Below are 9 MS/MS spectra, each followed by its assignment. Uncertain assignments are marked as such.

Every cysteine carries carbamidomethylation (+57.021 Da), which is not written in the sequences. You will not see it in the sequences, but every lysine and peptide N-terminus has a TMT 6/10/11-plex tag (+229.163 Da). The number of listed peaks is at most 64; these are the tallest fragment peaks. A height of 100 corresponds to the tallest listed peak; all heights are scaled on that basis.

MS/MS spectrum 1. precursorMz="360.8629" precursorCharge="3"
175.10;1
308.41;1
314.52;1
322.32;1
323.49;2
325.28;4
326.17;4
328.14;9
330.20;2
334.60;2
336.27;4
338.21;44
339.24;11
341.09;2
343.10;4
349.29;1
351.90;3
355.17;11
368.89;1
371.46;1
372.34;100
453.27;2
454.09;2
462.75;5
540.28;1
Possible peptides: {"RNGADYR": "very likely"}
Peak annotations:
* 338.21 = y2
* 355.17 = precursor-18^3
* 372.34 = b5^2
* 453.27 = y3

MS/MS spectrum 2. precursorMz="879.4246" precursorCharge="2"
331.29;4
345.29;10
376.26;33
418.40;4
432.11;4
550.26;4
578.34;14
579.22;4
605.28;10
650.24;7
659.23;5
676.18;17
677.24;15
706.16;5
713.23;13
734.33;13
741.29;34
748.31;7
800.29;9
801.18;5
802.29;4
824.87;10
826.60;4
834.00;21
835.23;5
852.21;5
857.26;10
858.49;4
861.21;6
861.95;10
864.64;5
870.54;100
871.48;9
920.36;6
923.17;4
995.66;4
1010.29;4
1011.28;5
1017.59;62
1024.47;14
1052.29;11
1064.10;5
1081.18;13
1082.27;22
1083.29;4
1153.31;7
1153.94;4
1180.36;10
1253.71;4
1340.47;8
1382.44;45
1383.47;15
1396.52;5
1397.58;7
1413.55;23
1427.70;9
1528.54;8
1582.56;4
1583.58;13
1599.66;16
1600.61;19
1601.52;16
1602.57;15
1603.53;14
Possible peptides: {"TSCYPGEENDK": "near certain"}
Peak annotations:
* 331.29 = b1
* 376.26 = y1
* 418.40 = b2
* 432.11 = y5^2
* 550.26 = a3
* 578.34 = b3
* 579.22 = b3 13C
* 605.28 = y3
* 713.23 = a4
* 734.33 = y4
* 741.29 = b4
* 870.54 = precursor-18^2
* 920.36 = y6
* 1017.59 = y7
* 1024.47 = b7
* 1340.47 = y9
* 1382.44 = b10
* 1383.47 = b10 13C
* 1427.70 = y10

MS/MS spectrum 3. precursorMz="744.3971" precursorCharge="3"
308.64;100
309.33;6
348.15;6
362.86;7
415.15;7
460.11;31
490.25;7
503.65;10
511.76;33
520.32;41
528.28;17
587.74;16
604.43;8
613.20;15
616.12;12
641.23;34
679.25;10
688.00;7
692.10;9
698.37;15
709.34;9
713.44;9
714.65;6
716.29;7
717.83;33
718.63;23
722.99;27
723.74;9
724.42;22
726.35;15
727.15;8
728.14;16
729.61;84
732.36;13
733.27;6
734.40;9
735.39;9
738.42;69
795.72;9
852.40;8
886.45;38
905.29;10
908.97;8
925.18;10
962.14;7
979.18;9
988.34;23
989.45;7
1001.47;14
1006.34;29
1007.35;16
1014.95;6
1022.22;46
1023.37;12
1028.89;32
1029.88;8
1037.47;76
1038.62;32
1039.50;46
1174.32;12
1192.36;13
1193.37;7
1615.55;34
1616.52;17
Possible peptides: {"GGALITYTWPPNDRPSTR": "near certain"}
Peak annotations:
* 308.64 = y5^2
* 362.86 = y3
* 415.15 = b3
* 460.11 = y4
* 503.65 = b8^2
* 520.32 = y9^2
* 528.28 = b4
* 587.74 = b9-18^2
* 613.20 = y10^2 or a5
* 616.12 = y5
* 641.23 = b5
* 724.42 = b6-18
* 738.42 = precursor-18^3
* 795.72 = y13^2
* 852.40 = y14^2
* 886.45 = b14^2
* 905.29 = b7
* 908.97 = y15^2
* 988.34 = b8-18
* 989.45 = b8-18 13C
* 1006.34 = b8
* 1007.35 = b8 13C
* 1028.89 = b17^2
* 1039.50 = y9
* 1192.36 = b9
* 1193.37 = b9 13C
* 1615.55 = b13
* 1616.52 = b13 13C

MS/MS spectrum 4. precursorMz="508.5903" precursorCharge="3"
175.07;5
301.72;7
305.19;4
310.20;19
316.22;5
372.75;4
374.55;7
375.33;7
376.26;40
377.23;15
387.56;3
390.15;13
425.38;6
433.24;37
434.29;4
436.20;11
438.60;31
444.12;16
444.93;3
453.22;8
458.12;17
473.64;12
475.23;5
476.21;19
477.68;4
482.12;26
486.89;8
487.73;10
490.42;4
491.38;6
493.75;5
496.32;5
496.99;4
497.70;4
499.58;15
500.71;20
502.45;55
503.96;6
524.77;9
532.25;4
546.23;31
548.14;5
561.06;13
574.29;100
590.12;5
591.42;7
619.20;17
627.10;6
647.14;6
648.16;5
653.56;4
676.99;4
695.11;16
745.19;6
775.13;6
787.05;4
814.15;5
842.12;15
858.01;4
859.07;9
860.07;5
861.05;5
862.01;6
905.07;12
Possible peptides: {"DSEPSCWGK": "near certain"}
Peak annotations:
* 310.20 = y3^2
* 376.26 = y1
* 390.15 = y4^2
* 433.24 = y2
* 434.29 = y2 13C
* 444.12 = b6-18^2
* 453.22 = b6^2
* 482.12 = y6^2
* 502.45 = precursor-18^3
* 546.23 = b7^2
* 561.06 = b3
* 574.29 = b8^2
* 590.12 = y8^2
* 619.20 = y3
* 745.19 = b5
* 905.07 = b6

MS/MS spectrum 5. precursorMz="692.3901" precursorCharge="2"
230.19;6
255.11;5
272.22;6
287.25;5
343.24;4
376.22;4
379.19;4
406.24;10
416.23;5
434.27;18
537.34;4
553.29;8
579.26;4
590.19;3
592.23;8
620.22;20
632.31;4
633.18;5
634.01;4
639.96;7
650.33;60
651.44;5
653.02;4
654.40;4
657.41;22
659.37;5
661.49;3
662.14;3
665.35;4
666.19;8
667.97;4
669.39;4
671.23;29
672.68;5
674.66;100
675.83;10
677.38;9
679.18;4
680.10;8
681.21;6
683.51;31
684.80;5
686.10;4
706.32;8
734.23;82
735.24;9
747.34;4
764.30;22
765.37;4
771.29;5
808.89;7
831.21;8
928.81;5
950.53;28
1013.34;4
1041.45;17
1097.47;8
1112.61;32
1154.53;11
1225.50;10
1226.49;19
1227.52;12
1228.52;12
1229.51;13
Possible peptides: {"GFWNPPLAPR": "near certain"}
Peak annotations:
* 255.11 = y2-17
* 343.24 = y3
* 406.24 = a2
* 416.23 = b2-18
* 434.27 = b2
* 553.29 = y5
* 592.23 = a3
* 620.22 = b3
* 632.31 = y6-18
* 633.18 = y6-17
* 650.33 = y6
* 651.44 = y6 13C
* 683.51 = precursor-18^2
* 706.32 = a4
* 734.23 = b4
* 735.24 = b4 13C
* 747.34 = y7-17
* 764.30 = y7
* 765.37 = y7 13C
* 831.21 = b5
* 950.53 = y8
* 1041.45 = b7
* 1097.47 = y9
* 1112.61 = b8

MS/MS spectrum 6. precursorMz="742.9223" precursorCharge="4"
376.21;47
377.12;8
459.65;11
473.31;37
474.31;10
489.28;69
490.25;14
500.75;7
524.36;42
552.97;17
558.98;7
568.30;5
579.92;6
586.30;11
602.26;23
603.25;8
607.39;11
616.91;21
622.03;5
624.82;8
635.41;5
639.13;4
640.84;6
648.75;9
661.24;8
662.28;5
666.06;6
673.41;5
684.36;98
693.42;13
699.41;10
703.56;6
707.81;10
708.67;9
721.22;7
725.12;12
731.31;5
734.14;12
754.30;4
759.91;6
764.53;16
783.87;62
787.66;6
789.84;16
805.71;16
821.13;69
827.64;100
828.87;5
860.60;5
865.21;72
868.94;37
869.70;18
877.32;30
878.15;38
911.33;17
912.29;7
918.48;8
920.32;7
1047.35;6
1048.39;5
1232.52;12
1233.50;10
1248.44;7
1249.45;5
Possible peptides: {"LVYSILEGQPYFSIEPETAIIK": "very likely"}
Peak annotations:
* 376.21 = y1
* 377.12 = y1 13C
* 489.28 = y2
* 490.25 = y2 13C
* 500.75 = y7^2
* 524.36 = b7^2
* 552.97 = b8^2
* 602.26 = y3
* 603.25 = y3 13C
* 616.91 = b9^2
* 622.03 = y9^2
* 673.41 = y4
* 868.94 = y13^2
* 918.48 = b6
* 1232.52 = b9
* 1233.50 = b9 13C

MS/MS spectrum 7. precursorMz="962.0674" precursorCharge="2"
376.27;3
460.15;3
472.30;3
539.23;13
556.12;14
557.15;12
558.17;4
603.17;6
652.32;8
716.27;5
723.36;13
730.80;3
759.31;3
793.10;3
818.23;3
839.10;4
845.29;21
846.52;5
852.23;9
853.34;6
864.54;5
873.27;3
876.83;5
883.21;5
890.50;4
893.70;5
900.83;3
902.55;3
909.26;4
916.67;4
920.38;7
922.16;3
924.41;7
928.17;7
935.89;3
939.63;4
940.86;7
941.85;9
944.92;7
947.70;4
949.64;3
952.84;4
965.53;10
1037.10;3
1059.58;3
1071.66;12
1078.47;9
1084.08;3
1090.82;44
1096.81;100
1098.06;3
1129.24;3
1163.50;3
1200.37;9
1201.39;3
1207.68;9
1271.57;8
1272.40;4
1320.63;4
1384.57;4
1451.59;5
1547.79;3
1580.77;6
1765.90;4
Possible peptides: {"LEMLEIIEAIYK": "near certain"}
Peak annotations:
* 376.27 = y1
* 472.30 = b2
* 539.23 = y2
* 603.17 = b3
* 652.32 = y3
* 716.27 = b4
* 723.36 = y4
* 845.29 = b5
* 852.23 = y5
* 853.34 = y5 13C
* 965.53 = y6
* 1071.66 = b7
* 1078.47 = y7
* 1200.37 = b8
* 1201.39 = b8 13C
* 1207.68 = y8
* 1271.57 = b9
* 1272.40 = b9 13C
* 1320.63 = y9
* 1384.57 = b10
* 1451.59 = y10
* 1547.79 = b11
* 1580.77 = y11

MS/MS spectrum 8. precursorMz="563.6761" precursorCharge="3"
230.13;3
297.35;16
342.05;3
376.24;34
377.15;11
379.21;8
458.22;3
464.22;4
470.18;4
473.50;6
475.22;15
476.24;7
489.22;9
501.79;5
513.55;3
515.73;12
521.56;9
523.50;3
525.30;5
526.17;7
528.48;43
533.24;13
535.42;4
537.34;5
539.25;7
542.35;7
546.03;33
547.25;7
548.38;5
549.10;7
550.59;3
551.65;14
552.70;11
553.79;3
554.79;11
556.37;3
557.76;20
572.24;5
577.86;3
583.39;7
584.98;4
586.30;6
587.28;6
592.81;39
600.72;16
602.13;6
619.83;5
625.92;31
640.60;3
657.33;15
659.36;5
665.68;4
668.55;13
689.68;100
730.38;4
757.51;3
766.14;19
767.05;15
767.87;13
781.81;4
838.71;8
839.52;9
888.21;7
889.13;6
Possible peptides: {"IREELCLGLK": "very likely"}
Peak annotations:
* 376.24 = y1
* 377.15 = y1 13C
* 489.22 = y2
* 515.73 = b6^2
* 546.03 = y3
* 557.76 = precursor-18^3
* 572.24 = b7^2
* 600.72 = b8^2
* 657.33 = b9^2
* 659.36 = y4

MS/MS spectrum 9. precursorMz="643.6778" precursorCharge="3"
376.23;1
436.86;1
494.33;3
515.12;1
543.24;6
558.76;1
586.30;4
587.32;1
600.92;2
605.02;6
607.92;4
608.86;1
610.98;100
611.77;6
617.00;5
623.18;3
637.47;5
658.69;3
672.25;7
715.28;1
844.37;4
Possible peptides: {"ESS(+79.97)KDEEPLK": "toss-up", "ES(+79.97)SKDEEPLK": "toss-up"}
The fragments leave the site open.
Peak annotations (first sequence):
* 494.33 = b5-98^2
* 543.24 = b5^2
* 586.30 = y3
* 587.32 = y3 13C
* 607.92 = b6^2
* 610.98 = precursor-98^3
* 623.18 = b7-98^2
* 658.69 = y7^2
* 844.37 = y5

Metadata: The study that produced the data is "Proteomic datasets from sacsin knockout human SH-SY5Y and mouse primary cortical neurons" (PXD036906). The sample material stems from Mus musculus. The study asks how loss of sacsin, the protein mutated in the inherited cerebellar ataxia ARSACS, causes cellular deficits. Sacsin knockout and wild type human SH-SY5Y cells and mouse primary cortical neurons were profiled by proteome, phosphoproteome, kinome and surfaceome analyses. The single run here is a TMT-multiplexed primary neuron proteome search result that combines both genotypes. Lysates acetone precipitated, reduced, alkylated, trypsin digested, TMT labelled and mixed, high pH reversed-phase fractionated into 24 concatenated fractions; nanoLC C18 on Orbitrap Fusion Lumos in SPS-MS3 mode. Protein cleavage by trypsin. Fragmentation technique: CID. Expect fragment mass errors of up to 0.5 m/z.